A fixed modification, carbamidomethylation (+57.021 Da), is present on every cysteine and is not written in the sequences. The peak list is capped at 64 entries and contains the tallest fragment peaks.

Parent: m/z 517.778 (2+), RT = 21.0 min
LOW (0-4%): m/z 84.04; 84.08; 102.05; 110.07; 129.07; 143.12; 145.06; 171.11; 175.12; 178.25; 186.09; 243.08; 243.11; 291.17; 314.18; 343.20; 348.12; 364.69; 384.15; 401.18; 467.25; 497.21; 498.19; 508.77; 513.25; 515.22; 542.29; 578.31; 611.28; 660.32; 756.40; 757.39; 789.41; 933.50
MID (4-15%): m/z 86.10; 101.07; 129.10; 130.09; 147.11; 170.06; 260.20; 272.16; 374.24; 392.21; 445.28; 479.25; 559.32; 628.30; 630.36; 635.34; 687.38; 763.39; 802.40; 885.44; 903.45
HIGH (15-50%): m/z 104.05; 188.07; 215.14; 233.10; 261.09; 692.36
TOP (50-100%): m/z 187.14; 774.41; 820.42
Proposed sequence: TLGAGGVSTGSK [99%]
PTMs: none
Chemical formula: C42H75N13O17
Theoretical neutral mass: 1033.5404 Da
Explained intensity: 53%
Cleavages seen: 10 of 11
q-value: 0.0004
Termini: one end was not made by the enzyme
Order not fixed by the main ion series: G10-S11
Labelled peaks:
84.08 → immonium K-NH3
86.10 → immonium L/I
101.07 → internal GA-CO
129.07 → internal GA
129.10 → y1-H2O
130.09 → y1-NH3
143.12 → internal LG-CO
145.06 → internal GS
147.11 → y1
171.11 → internal LG
186.09 → internal GAG
187.14 → a2
215.14 → b2
243.11 → internal GAGG
272.16 → b3
291.17 → y3
343.20 → b4
392.21 → y4
467.25 → y11(2+)
479.25 → y5
508.77 → precursor-H2O(2+)
578.31 → y6
635.34 → y7
692.36 → y8
763.39 → y9
802.40 → y10-H2O
820.42 → y10
933.50 → y11

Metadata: Sample source (organism): Prevotella intermedia ATCC 25611 = DSM 20706. Conditions of this sample: strain: ATCC 25611. Proteins were cut into peptides with trypsin. Instrument: Orbitrap Fusion Lumos.